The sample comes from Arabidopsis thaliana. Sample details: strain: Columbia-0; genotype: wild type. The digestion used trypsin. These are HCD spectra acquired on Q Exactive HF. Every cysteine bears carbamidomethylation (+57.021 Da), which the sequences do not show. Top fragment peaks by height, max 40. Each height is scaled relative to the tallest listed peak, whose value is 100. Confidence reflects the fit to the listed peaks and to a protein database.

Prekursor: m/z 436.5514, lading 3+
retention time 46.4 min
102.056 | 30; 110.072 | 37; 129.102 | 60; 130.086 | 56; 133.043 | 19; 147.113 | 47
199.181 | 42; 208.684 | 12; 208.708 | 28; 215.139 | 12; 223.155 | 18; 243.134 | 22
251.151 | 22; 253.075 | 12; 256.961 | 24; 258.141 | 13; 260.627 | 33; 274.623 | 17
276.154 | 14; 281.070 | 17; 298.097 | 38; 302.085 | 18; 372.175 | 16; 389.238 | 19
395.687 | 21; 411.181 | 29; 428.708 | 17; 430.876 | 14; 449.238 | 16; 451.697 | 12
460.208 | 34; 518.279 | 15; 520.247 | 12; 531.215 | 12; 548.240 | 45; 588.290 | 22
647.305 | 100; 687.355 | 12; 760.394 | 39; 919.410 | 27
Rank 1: CHIHLEELEK, 99%
Chemical formula: C56H90N16O18S; Precursor error: -1.2 ppm; Share of listed intensity explained: 62%; Neutral mass: 1306.632 Da; Residues whose order the peaks leave open: C1-H2, L5-E6
Fragment assignments:
mz,ion
102.056,imm(E)
110.072,imm(H)
129.102,y1-H2O
130.086,y1-NH3
133.043,a1
147.113,y1
215.139,internal LE-CO
223.155,internal HI-CO
243.134,internal LE
251.151,internal HI
258.141,y2-H2O
274.623,b4^2
276.154,y2
298.097,b2
372.175,internal LEE
389.238,y3
395.687,b6^2
411.181,b3
430.876,p-NH3^3
449.238,y7^2
460.208,b7^2
518.279,y4
520.247,a4
548.240,b4
919.410,b7